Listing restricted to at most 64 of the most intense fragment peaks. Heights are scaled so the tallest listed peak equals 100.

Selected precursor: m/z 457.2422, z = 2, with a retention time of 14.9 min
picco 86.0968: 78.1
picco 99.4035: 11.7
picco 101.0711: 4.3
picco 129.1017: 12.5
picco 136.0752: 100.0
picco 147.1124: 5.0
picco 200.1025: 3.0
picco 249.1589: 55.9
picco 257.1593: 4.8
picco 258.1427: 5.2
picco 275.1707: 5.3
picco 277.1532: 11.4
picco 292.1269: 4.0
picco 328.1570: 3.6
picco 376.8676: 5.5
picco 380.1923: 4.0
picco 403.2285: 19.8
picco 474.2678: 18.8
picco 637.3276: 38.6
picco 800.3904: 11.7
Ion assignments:
147.1124 → y1
275.1707 → y2
403.2285 → y4
474.2678 → y5
637.3276 → y6
800.3904 → y7
277.1532 → b2
129.1017 → y1-H2O
257.1593 → y2-H2O
258.1427 → y2-NH3
249.1589 → a2
200.1025 → internal AQ
292.1269 → internal YAG
86.0968 → imm(L/I)
101.0711 → imm(Q)
136.0752 → imm(Y)
Best candidate: LYYAGAQK
Assignment confidence: 0.99
Competing matches: none in contention
Modified residues: none | Molecular formula: C43H64N10O12 | Precursor error: -0.7 ppm | Bonds covered: 6 of 7 | Residues whose order the peaks leave open: G5-A6

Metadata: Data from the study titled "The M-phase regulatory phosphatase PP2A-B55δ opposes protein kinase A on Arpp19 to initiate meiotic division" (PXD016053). The sample analysed here came from Xenopus laevis. The study asks which phosphatase dephosphorylates Arpp19 at serine 109 to release Xenopus oocytes from prophase arrest in response to progesterone, and identifies PP2A-B55δ. Proteomic analysis by LC-MS/MS was used in support of this work. Digestion was done with trypsin. Tandem mass spectra were obtained on Q Exactive Plus.